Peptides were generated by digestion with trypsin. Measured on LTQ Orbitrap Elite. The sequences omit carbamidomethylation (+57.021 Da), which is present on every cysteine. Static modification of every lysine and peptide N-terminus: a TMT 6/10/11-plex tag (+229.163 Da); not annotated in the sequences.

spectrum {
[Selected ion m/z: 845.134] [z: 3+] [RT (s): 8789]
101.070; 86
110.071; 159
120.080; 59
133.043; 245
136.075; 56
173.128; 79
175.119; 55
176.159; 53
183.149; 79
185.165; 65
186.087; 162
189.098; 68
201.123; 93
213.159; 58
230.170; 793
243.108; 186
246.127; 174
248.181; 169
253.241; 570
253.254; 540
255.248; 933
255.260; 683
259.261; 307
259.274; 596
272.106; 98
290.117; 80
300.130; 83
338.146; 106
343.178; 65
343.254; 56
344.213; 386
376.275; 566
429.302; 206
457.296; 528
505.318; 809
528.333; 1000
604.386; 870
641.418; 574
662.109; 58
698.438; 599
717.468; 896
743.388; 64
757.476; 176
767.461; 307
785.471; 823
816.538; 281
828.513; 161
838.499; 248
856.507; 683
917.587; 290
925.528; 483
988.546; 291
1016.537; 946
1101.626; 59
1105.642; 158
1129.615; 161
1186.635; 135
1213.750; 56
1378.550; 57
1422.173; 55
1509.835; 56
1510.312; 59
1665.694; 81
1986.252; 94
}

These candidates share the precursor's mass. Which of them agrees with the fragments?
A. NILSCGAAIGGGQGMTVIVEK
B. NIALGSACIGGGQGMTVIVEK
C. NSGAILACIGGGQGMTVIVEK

The answer is B. b and y ions matched to peaks: 12 for A, 17 for B and 13 for C.

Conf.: 99%
Labelled peaks: 101.070 [imm Q]; 133.043 [imm C(cam)]; 173.128 [TV-28 internal]; 185.165 [VI-28 internal]; 186.087 [GQ internal]; 201.123 [TV internal]; 213.159 [VI internal]; 230.170 [cleaved tag]; 243.108 [GGQ internal]; 272.106 [GMT-18 internal]; 290.117 [GMT internal]; 300.130 [GGGQ internal]; 344.213 [b_1]; 376.275 [y_1]; 429.302 [a_2]; 457.296 [b_2]; 505.318 [y_2]; 528.333 [b_3]; 604.386 [y_3]; 641.418 [b_4]; 698.438 [b_5]; 717.468 [y_4]; 757.476 [a_6]; 767.461 [b_6-18]; 785.471 [b_6]; 816.538 [y_5]; 828.513 [a_7]; 838.499 [b_7-18]; 856.507 [b_7]; 917.587 [y_6]; 988.546 [a_8]; 1016.537 [b_8]; 1101.626 [a_9]; 1105.642 [y_8]; 1129.615 [b_9]; 1186.635 [b_10]